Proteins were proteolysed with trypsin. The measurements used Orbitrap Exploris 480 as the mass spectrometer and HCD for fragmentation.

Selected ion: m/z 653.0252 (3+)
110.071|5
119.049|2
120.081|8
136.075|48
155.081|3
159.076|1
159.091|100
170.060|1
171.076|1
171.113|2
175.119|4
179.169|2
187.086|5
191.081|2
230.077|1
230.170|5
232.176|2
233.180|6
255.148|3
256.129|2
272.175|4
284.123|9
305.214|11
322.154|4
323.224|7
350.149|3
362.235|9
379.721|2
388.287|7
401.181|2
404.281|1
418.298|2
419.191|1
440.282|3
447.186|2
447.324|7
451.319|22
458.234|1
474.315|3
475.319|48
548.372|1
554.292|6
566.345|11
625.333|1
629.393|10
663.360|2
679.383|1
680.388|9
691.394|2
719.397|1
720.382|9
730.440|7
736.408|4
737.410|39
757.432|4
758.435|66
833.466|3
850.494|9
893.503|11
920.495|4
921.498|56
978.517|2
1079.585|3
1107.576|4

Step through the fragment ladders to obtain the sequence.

The 3+ precursor ion, m/z 653.0252, has neutral mass 1956.054 Da.

The y ions, taken from the C-terminus, build up from water plus a proton (19.018):
y1 451.319: +432.301 = K(+304.21)
y2 566.345: +115.026 = D
y3 680.388: +114.043 = N
y4 737.410: +57.022 = G
y5 850.494: +113.084 = L/I
Last y ion to MH+: 1106.57 = a gap that this step does not resolve

Reading the b ions from the N-terminus, with a proton (1.007) as the start:
b1 362.235: +361.228 = G with the terminal +304.21
b2 475.319: +113.084 = L/I
b4 629.393: +154.074 = a gap that could be G + P
b5 758.435: +129.042 = E
b6 921.498: +163.063 = Y
b7 1107.576: +186.078 = W

Putting the steps together: (+304.21)-GL<gap 154.074>EYWLGNDK(+304.21). This is not a full sequence. Read L as L or I.

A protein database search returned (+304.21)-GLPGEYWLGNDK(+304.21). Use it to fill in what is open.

154.074 Da is PG, whose residues add up to 154.074.
Calculated mass 1956.060 Da; observed 1956.054 Da.

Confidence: 0.99
What each peak is: y1 (451.319), y2 (566.345), y3 (680.388), y4 (737.410), y5 (850.494), b1 (362.235), b2 (475.319), b4 (629.393), b5 (758.435), b6 (921.498), b7 (1107.576), y3-NH3 (663.360), y4-H2O (719.397), y4-NH3 (720.382), y5-NH3 (833.466), a2 (447.324), a5 (730.440), a6 (893.503), a7 (1079.585), internal PG (155.081), internal LG (171.113), internal ND (230.077), internal PGE (284.123), internal YW-CO (322.154), internal YW (350.149), internal PGEY (447.186), imm Y (136.075), imm W (159.091), cleaved tag (305.214)